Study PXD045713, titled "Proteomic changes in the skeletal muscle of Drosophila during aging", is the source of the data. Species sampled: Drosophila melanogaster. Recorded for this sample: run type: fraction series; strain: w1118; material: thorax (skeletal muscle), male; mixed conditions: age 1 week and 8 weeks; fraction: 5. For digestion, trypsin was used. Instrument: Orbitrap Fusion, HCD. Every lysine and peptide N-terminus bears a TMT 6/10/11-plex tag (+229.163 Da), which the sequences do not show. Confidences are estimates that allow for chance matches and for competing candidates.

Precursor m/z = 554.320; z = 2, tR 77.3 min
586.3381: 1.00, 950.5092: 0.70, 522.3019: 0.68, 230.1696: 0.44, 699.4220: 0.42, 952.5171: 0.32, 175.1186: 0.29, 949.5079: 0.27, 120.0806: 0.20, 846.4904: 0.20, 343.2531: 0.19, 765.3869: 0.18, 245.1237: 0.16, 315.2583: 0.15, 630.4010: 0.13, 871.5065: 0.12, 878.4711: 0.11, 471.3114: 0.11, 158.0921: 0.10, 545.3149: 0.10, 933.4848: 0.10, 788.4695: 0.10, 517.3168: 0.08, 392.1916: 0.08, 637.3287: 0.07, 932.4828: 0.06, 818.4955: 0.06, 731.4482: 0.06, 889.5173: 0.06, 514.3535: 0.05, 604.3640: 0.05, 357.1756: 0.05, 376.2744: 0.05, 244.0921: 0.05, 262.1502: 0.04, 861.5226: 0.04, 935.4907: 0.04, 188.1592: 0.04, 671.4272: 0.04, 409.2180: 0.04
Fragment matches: imm. F at 120.0806 | y(1)-NH3 at 158.0921 | y(1) at 175.1186 | tag ion at 230.1696 | internal QD at 244.0921 | y(2)-NH3 at 245.1237 | y(2) at 262.1502 | a(1) at 315.2583 | b(1) at 343.2531 | b(2) at 471.3114 | y(4) at 522.3019 | precursor-H2O^2 at 545.3149 | b(3) at 586.3381 | y(5) at 637.3287 | y(6) at 765.3869 | a(5) at 818.4955 | b(5) at 846.4904
Candidate sequences: {"LQDFLSR": "85%", "LQDLFSR": "10%"}
The peaks leave doubt about the order of one residue pair.
Formula: C47[13C]4H83N12[15N]O14; Calculated mass: 1106.6287 Da; Explained intensity: 57%; Cleavages seen: 5 of 6; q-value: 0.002; From protein: Peroxisomal biogenesis factor 3 (Pex3, Q9VUL8); Residues: 5-11; Taxon: Drosophila melanogaster